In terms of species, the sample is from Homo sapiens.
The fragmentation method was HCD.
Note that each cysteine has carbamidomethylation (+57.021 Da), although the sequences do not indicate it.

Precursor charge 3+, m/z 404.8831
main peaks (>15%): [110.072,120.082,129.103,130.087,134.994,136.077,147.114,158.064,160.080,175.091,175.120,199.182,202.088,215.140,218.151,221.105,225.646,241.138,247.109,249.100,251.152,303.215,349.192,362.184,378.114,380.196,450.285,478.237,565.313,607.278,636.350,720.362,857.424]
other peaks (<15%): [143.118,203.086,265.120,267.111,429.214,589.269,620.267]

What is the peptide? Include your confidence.
ILEHLEEMAK (prob. 99%)

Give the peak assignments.
y6 720.362
y1-18 129.103
imm. H 110.072
y5 607.278
a2 199.182
int LEH-18 362.184
y1 147.114
int LEH 380.196
y1-17 130.087
y2 218.151
y3 349.192
y4 478.237
y7 857.424
y7^2+ 429.214
y5-18 589.269

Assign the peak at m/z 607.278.
m/z 607.278 is y5: the last 5 residues (EEMAK), charge 1+.

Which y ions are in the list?
y1, y2, y3, y4, y5, y6 and y7.

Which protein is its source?
Threonylcarbamoyladenosine tRNA methylthiotransferase (CDKAL1, Q5VV42), residues 298 to 307.

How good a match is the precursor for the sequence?
Theory gives m/z 404.8813; the error is then +4.5 ppm.